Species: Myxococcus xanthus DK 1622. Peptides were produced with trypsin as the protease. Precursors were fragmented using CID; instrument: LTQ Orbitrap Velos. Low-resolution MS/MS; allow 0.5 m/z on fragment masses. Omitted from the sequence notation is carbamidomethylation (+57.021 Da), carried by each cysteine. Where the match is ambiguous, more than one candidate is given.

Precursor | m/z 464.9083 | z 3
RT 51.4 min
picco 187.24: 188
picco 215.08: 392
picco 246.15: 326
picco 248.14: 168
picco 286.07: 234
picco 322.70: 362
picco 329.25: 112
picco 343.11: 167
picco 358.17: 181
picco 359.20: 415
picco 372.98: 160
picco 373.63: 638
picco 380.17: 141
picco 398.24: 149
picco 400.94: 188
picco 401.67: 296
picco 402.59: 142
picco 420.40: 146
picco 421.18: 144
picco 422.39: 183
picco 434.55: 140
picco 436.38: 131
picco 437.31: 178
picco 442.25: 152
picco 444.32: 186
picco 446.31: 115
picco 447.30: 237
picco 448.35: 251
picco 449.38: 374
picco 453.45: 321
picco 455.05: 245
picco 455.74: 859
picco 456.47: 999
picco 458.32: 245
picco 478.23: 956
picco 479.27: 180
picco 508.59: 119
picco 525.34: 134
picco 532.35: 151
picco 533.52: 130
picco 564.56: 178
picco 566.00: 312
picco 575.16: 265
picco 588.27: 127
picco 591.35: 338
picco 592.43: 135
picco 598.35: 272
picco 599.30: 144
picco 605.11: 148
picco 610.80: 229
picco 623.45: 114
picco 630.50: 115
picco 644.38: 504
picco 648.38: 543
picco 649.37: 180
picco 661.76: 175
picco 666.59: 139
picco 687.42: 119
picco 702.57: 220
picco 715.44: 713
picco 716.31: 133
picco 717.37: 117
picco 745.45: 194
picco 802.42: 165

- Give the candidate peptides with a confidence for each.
  ATRPGDFGLTETK (prob. 99%)

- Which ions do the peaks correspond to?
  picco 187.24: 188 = ?
picco 215.08: 392 = ?
picco 246.15: 326 = ?
picco 248.14: 168 = y2
picco 286.07: 234 = ?
picco 322.70: 362 = ?
picco 329.25: 112 = b3
picco 343.11: 167 = ?
picco 358.17: 181 = ?
picco 359.20: 415 = ?
picco 372.98: 160 = ?
picco 373.63: 638 = b7++
picco 380.17: 141 = ?
picco 398.24: 149 = y7++ or a4
picco 400.94: 188 = ?
picco 401.67: 296 = ?
picco 402.59: 142 = ?
picco 420.40: 146 = ?
picco 421.18: 144 = ?
picco 422.39: 183 = ?
picco 434.55: 140 = ?
picco 436.38: 131 = ?
picco 437.31: 178 = ?
picco 442.25: 152 = ?
picco 444.32: 186 = ?
picco 446.31: 115 = ?
picco 447.30: 237 = ?
picco 448.35: 251 = ?
picco 449.38: 374 = b9-H2O++
picco 453.45: 321 = ?
picco 455.05: 245 = ?
picco 455.74: 859 = y8++
picco 456.47: 999 = ?
picco 458.32: 245 = b9++
picco 478.23: 956 = y4
picco 479.27: 180 = y4 isotope
picco 508.59: 119 = ?
picco 525.34: 134 = ?
picco 532.35: 151 = ?
picco 533.52: 130 = ?
picco 564.56: 178 = ?
picco 566.00: 312 = ?
picco 575.16: 265 = ?
picco 588.27: 127 = ?
picco 591.35: 338 = y5
picco 592.43: 135 = y5 isotope
picco 598.35: 272 = b6
picco 599.30: 144 = ?
picco 605.11: 148 = ?
picco 610.80: 229 = y11++
picco 623.45: 114 = ?
picco 630.50: 115 = ?
picco 644.38: 504 = ?
picco 648.38: 543 = y6
picco 649.37: 180 = y6 isotope
picco 661.76: 175 = ?
picco 666.59: 139 = ?
picco 687.42: 119 = ?
picco 702.57: 220 = ?
picco 715.44: 713 = ?
picco 716.31: 133 = ?
picco 717.37: 117 = ?
picco 745.45: 194 = b7
picco 802.42: 165 = b8

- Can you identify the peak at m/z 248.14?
  At m/z 248.14 the ion is y2, which denotes the last 2 residues (TK), charge 1+.

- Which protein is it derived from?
  TonB-dependent transporter Oar (oar, P38370), residues 405 to 417 (shared; other genes: 1).

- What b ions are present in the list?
  b3, b6, b7, b8 and b9.